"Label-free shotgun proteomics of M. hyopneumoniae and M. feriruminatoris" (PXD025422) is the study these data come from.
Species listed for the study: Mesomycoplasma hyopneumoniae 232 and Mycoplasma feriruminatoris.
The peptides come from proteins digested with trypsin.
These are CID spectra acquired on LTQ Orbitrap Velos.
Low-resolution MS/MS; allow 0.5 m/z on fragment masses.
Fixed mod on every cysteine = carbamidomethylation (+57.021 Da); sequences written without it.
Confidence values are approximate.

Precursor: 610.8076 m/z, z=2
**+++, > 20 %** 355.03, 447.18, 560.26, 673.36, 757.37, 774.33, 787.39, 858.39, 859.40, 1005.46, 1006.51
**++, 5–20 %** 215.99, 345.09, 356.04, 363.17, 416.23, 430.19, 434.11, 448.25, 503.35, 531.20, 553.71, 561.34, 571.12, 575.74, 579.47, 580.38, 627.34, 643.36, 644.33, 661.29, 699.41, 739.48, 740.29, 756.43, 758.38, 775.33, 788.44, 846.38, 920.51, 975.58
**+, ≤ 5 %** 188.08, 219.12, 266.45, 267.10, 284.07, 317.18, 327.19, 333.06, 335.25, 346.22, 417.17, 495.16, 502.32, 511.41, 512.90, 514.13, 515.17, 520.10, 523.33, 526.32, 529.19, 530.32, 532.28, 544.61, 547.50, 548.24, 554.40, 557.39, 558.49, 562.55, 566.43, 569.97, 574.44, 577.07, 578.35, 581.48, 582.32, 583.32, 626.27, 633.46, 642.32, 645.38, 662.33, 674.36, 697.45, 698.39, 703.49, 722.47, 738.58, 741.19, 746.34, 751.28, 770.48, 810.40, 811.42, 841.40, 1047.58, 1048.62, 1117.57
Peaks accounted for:
ion	m/z
a2	188.08
b2	215.99
y2-17	267.10
y2	284.07
b3-18	345.09
b3	363.17
b4-18	416.23
b4	434.11
y3	447.18
y3 13C	448.25
y8^2+	503.35
b5-17	531.20
b5-17 13C	532.28
b5	548.24
y9^2+	553.71
y4	560.26
y4 13C	561.34
b6-18	643.36
b6-17	644.33
b6-17 13C	645.38
b6	661.29
b6 13C	662.33
y5	673.36
y5 13C	674.36
b7-18	756.43
b7-17	757.37
b7-17 13C	758.38
b7	774.33
b7 13C	775.33
y6	787.39
y6 13C	788.44
y7-17	841.40
y7	858.39
y7 13C	859.40
b8-17	920.51
y8	1005.46
y8 13C	1006.51
b9-18	1047.58
Candidate: NTFANLLYQH
Certainty: secure, 99%
Modifications: none | Chemical formula: C56H81N15O16 | Monoisotopic mass: 1219.5986 Da | Intensity explained: 72% | Bonds covered: 8 of 9 | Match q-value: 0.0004 | Source protein: Oligopeptidase F (pepF, Q600D5) | Species: Mesomycoplasma hyopneumoniae | Residues whose order the peaks leave open: Q9-H10